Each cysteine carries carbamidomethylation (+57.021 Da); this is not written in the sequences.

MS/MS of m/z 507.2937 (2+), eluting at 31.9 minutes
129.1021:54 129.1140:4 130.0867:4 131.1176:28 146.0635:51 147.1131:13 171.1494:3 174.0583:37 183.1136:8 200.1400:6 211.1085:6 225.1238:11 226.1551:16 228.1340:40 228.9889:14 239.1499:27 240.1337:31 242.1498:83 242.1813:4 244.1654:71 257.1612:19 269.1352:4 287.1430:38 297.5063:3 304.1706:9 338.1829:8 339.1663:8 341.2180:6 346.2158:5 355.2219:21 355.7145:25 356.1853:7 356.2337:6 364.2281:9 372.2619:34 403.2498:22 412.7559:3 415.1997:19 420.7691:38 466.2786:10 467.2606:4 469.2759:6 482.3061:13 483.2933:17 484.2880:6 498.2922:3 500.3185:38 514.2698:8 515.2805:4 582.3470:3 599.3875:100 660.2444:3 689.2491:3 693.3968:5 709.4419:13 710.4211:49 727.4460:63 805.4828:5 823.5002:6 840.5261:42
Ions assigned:
147.11: y1 +K
244.17: y2 +P
372.26: y3 +K
500.32: y4 +Q
599.39: y5 +V
727.45: y6 +Q
364.23: y6^2
840.53: y7 +L
420.77: y7^2
174.06: b1 +(ac)-M
287.14: b2 +L
415.20: b3 +Q
514.27: b4 +V
129.10: y1-H2O
130.09: y1-NH3
226.16: y2-H2O
482.31: y4-H2O
483.29: y4-NH3
242.15: y4-NH3^2
710.42: y6-NH3
355.71: y6-NH3^2
823.50: y7-NH3
269.14: b2-H2O
146.06: a1
498.29: parent-H2O^2
200.14: int QV-CO
228.13: int QV
257.16: int QK
341.22: int LQV
469.28: int LQVQ
484.29: int QVQK
Call: (ac)-MLQVQKPK [99%]
Mods: acetylation on the N-terminus; Molecular formula: C45H80N12O12S; Share of listed intensity explained: 77%; Bond coverage: 7 of 7; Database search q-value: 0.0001; Residues whose order the peaks leave open: none

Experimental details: Conditions of this sample: organism: Metallosphaera javensis; material: whole cells; treatment: none (host monoculture). Enzyme used for proteolysis: trypsin. Instrument = Orbitrap Exploris 480; fragmentation = HCD.